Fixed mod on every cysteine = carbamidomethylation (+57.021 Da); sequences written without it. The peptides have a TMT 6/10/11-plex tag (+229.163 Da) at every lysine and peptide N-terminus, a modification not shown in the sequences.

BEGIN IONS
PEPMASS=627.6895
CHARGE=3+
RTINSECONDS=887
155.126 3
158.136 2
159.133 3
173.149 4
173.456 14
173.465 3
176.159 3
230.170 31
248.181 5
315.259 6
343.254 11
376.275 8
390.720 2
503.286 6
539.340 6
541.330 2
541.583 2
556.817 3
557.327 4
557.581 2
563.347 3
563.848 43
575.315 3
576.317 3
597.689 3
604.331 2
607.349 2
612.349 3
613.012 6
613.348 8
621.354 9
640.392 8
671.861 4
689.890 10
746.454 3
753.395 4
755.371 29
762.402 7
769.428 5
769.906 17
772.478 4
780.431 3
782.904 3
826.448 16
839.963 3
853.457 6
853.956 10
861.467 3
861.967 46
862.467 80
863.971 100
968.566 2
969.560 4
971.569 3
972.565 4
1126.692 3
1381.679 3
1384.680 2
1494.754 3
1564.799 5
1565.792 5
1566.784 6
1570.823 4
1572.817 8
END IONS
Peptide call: LCHDKETYK (near certain)
Chemical formula: C75[13C]12H140N17[15N]3O23S; Monoisotopic mass: 1880.0435 Da; Mass error: +1.7 ppm; Intensity explained: 33%; Bonds covered: 8 of 8; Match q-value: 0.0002; Species: Homo sapiens; Measured neutral mass: 1880.047 Da; Order not shown by the fragments: none
Peak assignments:
* 230.170 = intact tag
* 315.259 = a1
* 343.254 = b1
* 376.275 = y1
* 503.286 = b2
* 539.340 = y2
* 556.817 = b5^2+
* 563.848 = y5^2+
* 612.349 = a3
* 621.354 = y6^2+
* 640.392 = y3
* 671.861 = b7^2+
* 689.890 = y7^2+
* 753.395 = b8^2+
* 755.371 = b4
* 769.428 = y4
* 769.906 = y8^2+
* 1126.692 = y5

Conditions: The material is from Homo sapiens. Sample details: material: sperm from semen; clinical group: normal. The protease here was trypsin. Acquisition: HCD on Orbitrap Fusion.